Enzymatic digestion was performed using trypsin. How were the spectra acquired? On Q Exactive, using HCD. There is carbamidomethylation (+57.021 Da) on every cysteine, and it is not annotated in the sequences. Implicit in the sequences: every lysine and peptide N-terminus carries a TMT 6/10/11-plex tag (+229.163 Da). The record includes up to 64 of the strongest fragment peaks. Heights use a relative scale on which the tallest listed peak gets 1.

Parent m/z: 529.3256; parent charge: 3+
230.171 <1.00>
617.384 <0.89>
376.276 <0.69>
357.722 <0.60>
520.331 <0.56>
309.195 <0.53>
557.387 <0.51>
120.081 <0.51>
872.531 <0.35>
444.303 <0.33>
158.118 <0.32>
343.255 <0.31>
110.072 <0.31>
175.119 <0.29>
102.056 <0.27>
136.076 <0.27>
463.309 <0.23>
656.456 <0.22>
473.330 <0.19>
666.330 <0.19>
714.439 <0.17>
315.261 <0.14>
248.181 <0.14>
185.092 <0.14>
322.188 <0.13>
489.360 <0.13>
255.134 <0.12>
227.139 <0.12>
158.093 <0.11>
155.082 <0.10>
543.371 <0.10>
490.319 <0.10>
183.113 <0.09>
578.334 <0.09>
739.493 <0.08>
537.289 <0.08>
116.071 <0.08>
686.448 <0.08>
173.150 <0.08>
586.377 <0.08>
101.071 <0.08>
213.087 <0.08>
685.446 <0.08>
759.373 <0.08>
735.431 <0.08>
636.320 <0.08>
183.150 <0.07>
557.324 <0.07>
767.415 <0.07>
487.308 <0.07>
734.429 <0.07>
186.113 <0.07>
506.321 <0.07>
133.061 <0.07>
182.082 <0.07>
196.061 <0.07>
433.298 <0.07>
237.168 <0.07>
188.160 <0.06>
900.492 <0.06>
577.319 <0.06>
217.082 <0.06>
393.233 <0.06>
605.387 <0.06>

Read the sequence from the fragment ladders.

The precursor appears at m/z 529.3256 with charge 3+; its neutral mass is 1584.955 Da.

y series (read from the C-terminus; start 19.018, water plus a proton):
y1 376.276: +357.258 = K(+229.16)
y2 463.309: +87.033 = S
y3 520.331: +57.022 = G
y4 617.384: +97.053 = P
y5 714.439: +97.055 = P
Delta mass, final y ion to intact peptide (MH+): 871.52 = a gap (residues unknown)

b ladder as read from the N-terminus, with a proton (1.007) as the base:
b1 343.255: +342.248 = L/I with the terminal +229.16
b2 444.303: +101.048 = T
b3 557.387: +113.084 = L/I
b4 656.456: +99.069 = V
b6 872.531: +216.075 = a gap, perhaps D + T, or E + S

Together the steps give LTLV{216.075}PPGSK, with each open stretch written as its mass. Leu and Ile weigh the same, so both are written L.

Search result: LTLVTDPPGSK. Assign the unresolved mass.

Gap 216.075 -> TD (216.075)
Calculated mass 1584.949 Da; observed 1584.955 Da.

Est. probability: 0.99
Peak annotations:
mz,ion
155.08,int(PG)
185.09,int(DP-CO)
213.09,int(DP)
217.08,int(TD)
230.17,tag ion
309.20,y4^2+
315.26,a1
343.26,b1
357.72,y5^2+
376.28,y1
444.30,b2
463.31,y2
520.33,y3
557.39,b3
617.38,y4
656.46,b4
714.44,y5
739.49,b5-H2O
872.53,b6